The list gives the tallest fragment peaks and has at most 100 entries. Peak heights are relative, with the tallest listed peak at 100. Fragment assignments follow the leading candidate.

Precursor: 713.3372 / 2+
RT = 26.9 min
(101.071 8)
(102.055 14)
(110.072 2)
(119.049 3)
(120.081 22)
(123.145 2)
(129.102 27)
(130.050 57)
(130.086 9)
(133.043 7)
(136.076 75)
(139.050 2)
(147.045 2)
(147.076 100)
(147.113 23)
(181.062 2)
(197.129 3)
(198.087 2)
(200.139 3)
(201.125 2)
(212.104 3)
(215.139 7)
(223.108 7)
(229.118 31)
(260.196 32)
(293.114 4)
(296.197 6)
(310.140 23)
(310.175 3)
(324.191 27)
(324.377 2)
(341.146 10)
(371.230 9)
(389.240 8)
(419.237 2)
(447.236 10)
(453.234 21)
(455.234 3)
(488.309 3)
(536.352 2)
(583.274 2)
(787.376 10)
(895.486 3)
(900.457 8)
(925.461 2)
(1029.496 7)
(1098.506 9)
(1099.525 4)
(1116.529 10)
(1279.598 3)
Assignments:
147.076,y1+ +Q
310.140,y2+ +Y
447.236,b4+
787.376,b7+ +PNE
900.457,b8+ +L
1029.496,b9+ +E
1116.529,b10+ +S
1279.598,b11+ +Y
130.050,y1-NH3+
293.114,y2-NH3+
212.104,int(PN)
341.146,int(PNE)
583.274,int(PNELE)
101.071,Imm-Q
102.055,Imm-E
120.081,Imm-F
136.076,Imm-Y
Best match: KGNFPNELESYQ 0.99
PTMs: none; Elemental formula: C63H92N16O22; Calculated monoisotopic mass: 1424.6572 Da; Intensity explained: 58%; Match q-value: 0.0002; Organism: Helicobacter pylori; Measured neutral mass: 1424.660 Da; Residues the ladder does not order: K1-F4, P5-E7

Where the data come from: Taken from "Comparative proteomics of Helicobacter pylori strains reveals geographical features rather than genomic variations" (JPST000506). Sample details: organism: Helicobacter pylori. The sample was digested using trypsin.